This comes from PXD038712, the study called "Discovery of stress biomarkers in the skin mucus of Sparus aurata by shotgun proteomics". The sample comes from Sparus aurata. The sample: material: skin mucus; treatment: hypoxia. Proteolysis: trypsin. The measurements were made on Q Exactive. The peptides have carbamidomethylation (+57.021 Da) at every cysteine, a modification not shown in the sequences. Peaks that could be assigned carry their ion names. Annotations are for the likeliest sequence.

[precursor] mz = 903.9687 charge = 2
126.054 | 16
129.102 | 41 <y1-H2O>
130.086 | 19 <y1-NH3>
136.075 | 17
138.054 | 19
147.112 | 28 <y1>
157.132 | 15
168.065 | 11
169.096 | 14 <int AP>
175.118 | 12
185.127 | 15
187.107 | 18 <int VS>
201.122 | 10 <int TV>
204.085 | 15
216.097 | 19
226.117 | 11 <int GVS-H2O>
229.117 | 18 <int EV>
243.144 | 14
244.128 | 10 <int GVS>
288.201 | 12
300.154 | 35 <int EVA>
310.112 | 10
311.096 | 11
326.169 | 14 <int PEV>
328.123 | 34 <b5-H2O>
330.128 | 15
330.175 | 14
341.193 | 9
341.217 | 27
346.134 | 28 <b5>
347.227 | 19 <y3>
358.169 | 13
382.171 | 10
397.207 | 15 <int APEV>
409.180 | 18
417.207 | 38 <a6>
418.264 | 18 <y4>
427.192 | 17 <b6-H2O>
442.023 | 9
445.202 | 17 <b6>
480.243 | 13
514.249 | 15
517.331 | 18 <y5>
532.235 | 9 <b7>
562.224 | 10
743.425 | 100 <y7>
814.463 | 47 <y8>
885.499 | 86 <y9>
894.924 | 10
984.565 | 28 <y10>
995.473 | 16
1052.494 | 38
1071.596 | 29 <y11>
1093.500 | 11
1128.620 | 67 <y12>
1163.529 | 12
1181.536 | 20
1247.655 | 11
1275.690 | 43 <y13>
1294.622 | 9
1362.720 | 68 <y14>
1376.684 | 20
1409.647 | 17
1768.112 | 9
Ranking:
- SSGGGVSFGSVAAPEVATVK, 0.99
Mods: none
Molecular formula: C78H127N21O28
Monoisotopic mass: 1805.9159 Da
Cleavages seen: 13 of 19
Protein's organism: Sparus aurata
Peptide ends: one end was not made by the enzyme
Order taken from the database: S1-G5, P14-E15, T18-V19